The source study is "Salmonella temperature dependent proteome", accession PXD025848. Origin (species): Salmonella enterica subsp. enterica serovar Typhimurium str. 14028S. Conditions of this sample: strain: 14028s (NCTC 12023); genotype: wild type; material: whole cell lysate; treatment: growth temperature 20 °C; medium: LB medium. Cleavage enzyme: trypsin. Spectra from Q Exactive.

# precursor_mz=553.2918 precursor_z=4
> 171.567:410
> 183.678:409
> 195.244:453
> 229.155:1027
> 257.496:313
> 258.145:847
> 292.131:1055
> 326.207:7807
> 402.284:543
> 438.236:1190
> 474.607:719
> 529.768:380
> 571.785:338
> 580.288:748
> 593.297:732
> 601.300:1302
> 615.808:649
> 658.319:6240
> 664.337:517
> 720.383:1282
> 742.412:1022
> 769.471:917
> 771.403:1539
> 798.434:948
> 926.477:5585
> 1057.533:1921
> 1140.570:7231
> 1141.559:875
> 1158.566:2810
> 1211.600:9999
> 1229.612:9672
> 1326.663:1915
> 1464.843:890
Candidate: RLVEYHQMTAPLIGYYQK
Estimated confidence: firm, 99%
Monoisotopic mass: 2209.1354 Da
Cleavages seen: 10 of 17
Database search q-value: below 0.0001
Peak assignments: y3 at 438.236, y4 at 601.300, y5 at 658.319, y6 at 771.403, b6 at 798.434, b7 at 926.477, b8 at 1057.533, b9 at 1158.566, b10 at 1229.612, b11 at 1326.663, b12^2 at 720.383, y2-NH3 at 258.145, b9-H2O at 1140.570, b9-NH3 at 1141.559, b10-H2O at 1211.600, YQ internal at 292.131